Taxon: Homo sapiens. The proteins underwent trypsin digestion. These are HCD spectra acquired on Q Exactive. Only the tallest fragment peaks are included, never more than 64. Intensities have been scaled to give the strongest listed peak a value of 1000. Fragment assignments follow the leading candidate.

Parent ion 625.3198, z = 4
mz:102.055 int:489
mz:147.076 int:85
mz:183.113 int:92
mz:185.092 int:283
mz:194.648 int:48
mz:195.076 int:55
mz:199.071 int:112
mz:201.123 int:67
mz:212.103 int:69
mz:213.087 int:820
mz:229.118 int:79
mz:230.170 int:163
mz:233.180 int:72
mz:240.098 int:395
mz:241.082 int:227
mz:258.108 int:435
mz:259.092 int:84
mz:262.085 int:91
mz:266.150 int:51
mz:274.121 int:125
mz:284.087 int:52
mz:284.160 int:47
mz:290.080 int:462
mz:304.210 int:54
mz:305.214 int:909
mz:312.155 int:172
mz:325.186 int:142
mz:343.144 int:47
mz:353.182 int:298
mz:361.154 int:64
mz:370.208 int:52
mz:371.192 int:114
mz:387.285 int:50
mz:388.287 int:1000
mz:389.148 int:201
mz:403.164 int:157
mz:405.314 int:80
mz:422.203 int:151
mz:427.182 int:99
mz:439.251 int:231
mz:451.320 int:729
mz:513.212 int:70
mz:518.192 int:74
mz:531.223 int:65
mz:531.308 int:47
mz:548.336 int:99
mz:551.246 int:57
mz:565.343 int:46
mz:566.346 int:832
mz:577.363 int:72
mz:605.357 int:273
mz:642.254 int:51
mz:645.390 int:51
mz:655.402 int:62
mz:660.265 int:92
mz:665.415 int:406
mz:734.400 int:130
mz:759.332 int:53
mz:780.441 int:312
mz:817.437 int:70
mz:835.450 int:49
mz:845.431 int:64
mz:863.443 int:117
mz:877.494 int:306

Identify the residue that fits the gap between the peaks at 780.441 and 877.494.
gap=97.053; residue=proline (P); residue mass=97.053

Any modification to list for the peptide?
Yes, as follows: carbamidomethylation on C4, a TMTpro tag on K11 and a TMTpro tag on K16.

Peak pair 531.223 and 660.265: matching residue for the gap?
Observed 129.042, residue mass 129.043, matched to glutamate (E).

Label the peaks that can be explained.
451.320 is y1, 566.346 is y2, 665.415 is y3, 780.441 is y4, 877.494 is y5, 439.251 is y5^2, 655.402 is y6^2, 258.108 is b2, 371.192 is b3, 531.223 is b4, 660.265 is b5, 759.332 is b6, 548.336 is y2-H2O, 240.098 is b2-H2O, 241.082 is b2-NH3, 353.182 is b3-H2O, 513.212 is b4-H2O, 642.254 is b5-H2O, 102.055 is a1, 185.092 is PD-CO internal, 201.123 is EV-CO internal, 213.087 is PD internal, 229.118 is EV internal, 259.092 is EE internal, 262.085 is C(+57.02)E-CO internal, 274.121 is IC(+57.02) internal, 290.080 is C(+57.02)E internal, 312.155 is PDV internal, 389.148 is C(+57.02)EV internal, 403.164 is IC(+57.02)E internal, 427.182 is PDVD internal, 518.192 is C(+57.02)EVE internal, 605.357 is GDK(+304.21) internal, 645.390 is DK(+304.21)P internal, 734.400 is EGDK(+304.21) internal, 305.214 is intact tag

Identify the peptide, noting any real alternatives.
EQIC(+57.02)EVEEGDK(+304.21)PDVDK(+304.21)
Assignment confidence: very strong, 99%

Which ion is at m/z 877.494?
The peak at m/z 877.494 is assigned to y5, which represents the last 5 residues (PDVDK), charge 1+.